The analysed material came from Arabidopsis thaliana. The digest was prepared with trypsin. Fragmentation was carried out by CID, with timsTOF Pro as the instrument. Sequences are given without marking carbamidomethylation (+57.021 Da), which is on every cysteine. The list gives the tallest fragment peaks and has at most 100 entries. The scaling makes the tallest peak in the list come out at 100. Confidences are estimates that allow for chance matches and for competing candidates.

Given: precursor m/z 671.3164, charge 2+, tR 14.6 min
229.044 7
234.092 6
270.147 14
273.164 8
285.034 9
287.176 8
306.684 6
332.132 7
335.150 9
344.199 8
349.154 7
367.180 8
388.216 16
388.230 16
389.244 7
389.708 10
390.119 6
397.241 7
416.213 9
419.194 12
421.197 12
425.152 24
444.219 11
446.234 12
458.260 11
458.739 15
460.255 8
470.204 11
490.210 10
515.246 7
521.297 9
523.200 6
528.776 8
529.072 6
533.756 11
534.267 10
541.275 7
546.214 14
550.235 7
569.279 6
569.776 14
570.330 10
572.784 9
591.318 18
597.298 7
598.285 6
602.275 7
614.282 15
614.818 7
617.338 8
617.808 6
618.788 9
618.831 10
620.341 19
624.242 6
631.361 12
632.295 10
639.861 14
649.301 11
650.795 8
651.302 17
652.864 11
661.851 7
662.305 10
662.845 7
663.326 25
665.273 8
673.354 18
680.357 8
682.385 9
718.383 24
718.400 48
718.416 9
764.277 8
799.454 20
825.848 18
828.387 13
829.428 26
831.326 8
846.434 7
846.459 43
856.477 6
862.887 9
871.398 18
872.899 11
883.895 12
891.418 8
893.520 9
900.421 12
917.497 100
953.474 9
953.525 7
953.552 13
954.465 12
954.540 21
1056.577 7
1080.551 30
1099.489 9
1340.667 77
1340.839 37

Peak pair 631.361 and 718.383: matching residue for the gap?
The spacing of 87.022 matches serine (S), whose residue mass is 87.032.

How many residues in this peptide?
11 residues long.

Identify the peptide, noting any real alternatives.
TCYAQSSQIRQ (99%)

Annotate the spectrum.
234.092 a2, 425.152 b3, 598.285 b10++, 624.242 b5, 631.361 y5, 662.305 parent-H2O++, 718.383 y6, 829.428 y7-NH3, 846.434 y7, 917.497 y8, 1080.551 y9

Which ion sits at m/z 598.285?
That peak, m/z 598.285, is b10++: the first 10 residues (TCYAQSSQIR), charge 2+.

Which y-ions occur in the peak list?
y5, y6, y7, y8 and y9.

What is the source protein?
Small ribosomal subunit protein eS1z (RPS3AA, Q9CAV0), residues 153 to 163; it is shared, with other genes numbering 2.

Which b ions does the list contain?
b3, b5 and b10.